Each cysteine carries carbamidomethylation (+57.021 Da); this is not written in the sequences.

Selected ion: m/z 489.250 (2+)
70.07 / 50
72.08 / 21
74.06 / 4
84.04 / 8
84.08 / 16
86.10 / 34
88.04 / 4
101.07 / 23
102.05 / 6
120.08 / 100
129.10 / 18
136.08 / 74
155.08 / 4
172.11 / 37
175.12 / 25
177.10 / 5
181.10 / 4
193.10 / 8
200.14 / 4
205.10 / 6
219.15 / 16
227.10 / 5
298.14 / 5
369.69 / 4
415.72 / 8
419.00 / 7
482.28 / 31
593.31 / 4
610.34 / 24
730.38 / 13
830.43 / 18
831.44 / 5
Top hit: FGYQGHIR
Probability: 0.99
Modified residues: none
Monoisotopic mass: 976.4879 Da
Matched intensity: 61%
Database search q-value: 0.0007
Source protein: Oxidoreductase (CCNA_01178, A0A0H3C6N8)
Residues: 102-109
Species: Caulobacter vibrioides
Observed mass: 976.485 Da
Order not fixed by the main ion series: G5-I7
Peak annotations: 84.04 = imm. Q-NH3; 86.10 = imm. L/I; 101.07 = imm. Q; 120.08 = imm. F; 136.08 = imm. Y; 175.12 = y1; 177.10 = a2; 205.10 = b2; 415.72 = y7^2; 482.28 = y4; 593.31 = y5-NH3; 610.34 = y5; 830.43 = y7

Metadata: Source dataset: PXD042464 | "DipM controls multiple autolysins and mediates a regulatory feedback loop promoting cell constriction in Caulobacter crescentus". The sample comes from Caulobacter vibrioides. Sample details: strain: NA1000 derivative; material: cells; extract: anti-FLAG co-immunoprecipitation after formaldehyde crosslinking. Protein cleavage by trypsin. Instrument and fragmentation method: Q Exactive Plus, HCD.